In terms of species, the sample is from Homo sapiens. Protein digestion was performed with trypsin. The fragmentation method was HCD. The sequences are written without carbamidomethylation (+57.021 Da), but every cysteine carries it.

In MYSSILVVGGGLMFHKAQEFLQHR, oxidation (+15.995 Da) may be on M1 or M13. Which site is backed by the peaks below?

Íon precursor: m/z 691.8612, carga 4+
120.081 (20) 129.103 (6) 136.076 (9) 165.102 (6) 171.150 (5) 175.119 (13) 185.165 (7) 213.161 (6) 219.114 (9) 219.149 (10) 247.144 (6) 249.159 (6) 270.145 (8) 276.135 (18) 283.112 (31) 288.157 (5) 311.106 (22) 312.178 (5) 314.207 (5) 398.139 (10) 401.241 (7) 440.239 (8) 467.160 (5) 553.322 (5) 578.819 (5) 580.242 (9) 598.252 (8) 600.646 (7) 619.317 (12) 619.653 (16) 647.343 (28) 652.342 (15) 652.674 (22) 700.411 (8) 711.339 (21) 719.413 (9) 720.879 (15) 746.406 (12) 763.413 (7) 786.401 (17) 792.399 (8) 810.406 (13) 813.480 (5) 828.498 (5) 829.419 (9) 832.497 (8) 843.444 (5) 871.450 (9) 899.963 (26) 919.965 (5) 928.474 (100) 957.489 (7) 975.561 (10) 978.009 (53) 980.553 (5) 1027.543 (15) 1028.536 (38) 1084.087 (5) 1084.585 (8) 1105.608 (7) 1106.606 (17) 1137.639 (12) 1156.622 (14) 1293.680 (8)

ion(s): y15^2 at 899.963, y16^2 at 928.474 and y17^2 at 978.009 | fits: M1 | does not fit: M13. Site assignment: M1 (M[Oxidation]YSSILVVGGGLMFHKAQEFLQHR).

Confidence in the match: 0.99
Identified fragments: immonium F = 120.081, immonium Y = 136.076, y1 = 175.119, internal-LV-CO = 185.165, internal-LV = 213.161, internal-SSI-H2O = 270.145, a2 = 283.112, internal-SSI = 288.157, b2 = 311.106, y2 = 312.178, internal-SIL = 314.207, b3 = 398.139, internal-SSIL = 401.241, y3 = 440.239, b4-H2O = 467.160, y4 = 553.322, y9^2 = 578.819, b5-H2O = 580.242, b5 = 598.252, y16^3 = 619.317, y16^3+i = 619.653, y10^2 = 647.343, y17^3 = 652.342, y17^3+i = 652.674, b6 = 711.339, y11^2 = 720.879, b7-CH4SO = 746.406, y12^2 = 786.401, b7-H2O = 792.399, b7 = 810.406, y14^2 = 871.450, y15^2 = 899.963, y16-NH3^2 = 919.965, y16^2 = 928.474, y7 = 957.489, y17^2 = 978.009, y18^2 = 1027.543, y8 = 1028.536, y19^2 = 1084.087, y19^2+i = 1084.585, y9 = 1156.622, y10 = 1293.680